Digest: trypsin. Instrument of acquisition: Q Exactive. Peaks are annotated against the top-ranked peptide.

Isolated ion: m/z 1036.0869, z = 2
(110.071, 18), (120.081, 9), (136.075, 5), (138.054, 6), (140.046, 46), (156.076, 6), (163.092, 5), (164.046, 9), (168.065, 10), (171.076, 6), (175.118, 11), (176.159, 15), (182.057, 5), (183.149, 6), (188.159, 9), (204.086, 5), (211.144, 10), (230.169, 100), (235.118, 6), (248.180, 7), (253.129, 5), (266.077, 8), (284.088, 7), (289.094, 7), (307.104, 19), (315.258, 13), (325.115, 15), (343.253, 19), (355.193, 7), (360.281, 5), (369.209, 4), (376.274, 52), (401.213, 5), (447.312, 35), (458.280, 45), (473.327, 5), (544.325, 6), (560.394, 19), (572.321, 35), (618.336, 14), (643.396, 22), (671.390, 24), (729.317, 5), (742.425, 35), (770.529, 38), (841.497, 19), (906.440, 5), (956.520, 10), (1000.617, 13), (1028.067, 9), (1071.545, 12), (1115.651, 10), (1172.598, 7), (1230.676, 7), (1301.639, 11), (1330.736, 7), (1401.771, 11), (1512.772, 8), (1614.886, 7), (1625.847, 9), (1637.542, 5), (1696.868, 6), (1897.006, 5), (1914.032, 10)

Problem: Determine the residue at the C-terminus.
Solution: Lysine (K).

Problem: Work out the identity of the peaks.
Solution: 376.274: y1 +K(+229.16) | 447.312: y2 +A | 560.394: y3 +L | 770.529: y5 +PL | 1000.617: y7 +TE | 1115.651: y8 +D | 1230.676: y9 +D | 343.253: b1 +(+229.16)-L | 458.280: b2 +D | 572.321: b3 +N | 671.390: b4 +V | 742.425: b5 +A | 841.497: b6 +V | 956.520: b7 +D | 1071.545: b8 +D | 1172.598: b9 +T | 1301.639: b10 +E | 315.258: a1 | 544.325: a3 | 643.396: a4 | 183.149: int PL-CO | 211.144: int PL | 230.169: whole tag

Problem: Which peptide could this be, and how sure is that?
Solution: (+229.16)-LDNVAVDDTEPLLAK(+229.16)
Conf.: confident

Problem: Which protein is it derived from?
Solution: Uncharacterized protein (NEMVEDRAFT_v1g236584, A7RRY6), residues 120 to 134.

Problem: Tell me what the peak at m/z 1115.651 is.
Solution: What appears at m/z 1115.651 is y8, namely the last 8 residues (DTEPLLAK), charge 1+.